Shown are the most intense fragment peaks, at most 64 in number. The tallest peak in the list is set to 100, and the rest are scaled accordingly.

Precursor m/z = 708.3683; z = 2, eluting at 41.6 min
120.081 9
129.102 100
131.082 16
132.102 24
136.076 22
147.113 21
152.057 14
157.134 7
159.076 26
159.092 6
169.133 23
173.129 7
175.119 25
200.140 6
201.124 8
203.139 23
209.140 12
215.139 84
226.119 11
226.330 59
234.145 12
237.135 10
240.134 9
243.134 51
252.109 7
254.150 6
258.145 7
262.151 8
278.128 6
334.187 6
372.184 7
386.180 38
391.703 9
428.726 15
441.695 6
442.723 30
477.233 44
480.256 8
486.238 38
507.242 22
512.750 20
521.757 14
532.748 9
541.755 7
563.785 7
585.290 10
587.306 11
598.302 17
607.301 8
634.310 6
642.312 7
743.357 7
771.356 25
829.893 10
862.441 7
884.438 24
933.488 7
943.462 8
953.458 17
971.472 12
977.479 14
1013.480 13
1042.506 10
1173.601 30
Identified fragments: y1 = 132.102 | y2 = 203.139 | y9 = 977.479 | y11 = 1173.601 | y11²⁺ = 587.306 | b2 = 243.134 | b8 = 884.438 | b8²⁺ = 442.723 | b9 = 1013.480 | b9²⁺ = 507.242 | b10²⁺ = 563.785 | b11²⁺ = 607.301 | b11-H2O²⁺ = 598.302 | b12-NH3²⁺ = 634.310 | a2 = 215.139 | internal PVH = 334.187 | internal PVHNH = 585.290 | internal PVHNHG = 642.312
Putative peptide: LEPVHNHGELSAI
Estimated confidence: high, 99%
Modifications: none
Chemical formula: C62H98N18O20
Calculated monoisotopic mass: 1414.7205 Da
Error: +1.1 ppm
Cleavages seen: 7 of 12
From protein: ATP-dependent 6-phosphofructokinase, platelet type (Pfkp, P47860)
Position in protein: 776-788
Residues the ladder does not order: L1-E2, P3-V4, H5-G8

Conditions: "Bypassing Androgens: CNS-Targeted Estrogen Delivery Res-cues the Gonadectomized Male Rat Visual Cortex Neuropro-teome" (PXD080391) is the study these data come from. This sample is of Rattus norvegicus origin. Sample details: strain: Brown Norway; material: visual cortex; treatment: orchiectomy. Enzymatic digestion was performed using trypsin. Spectrometer: Orbitrap Exploris 480.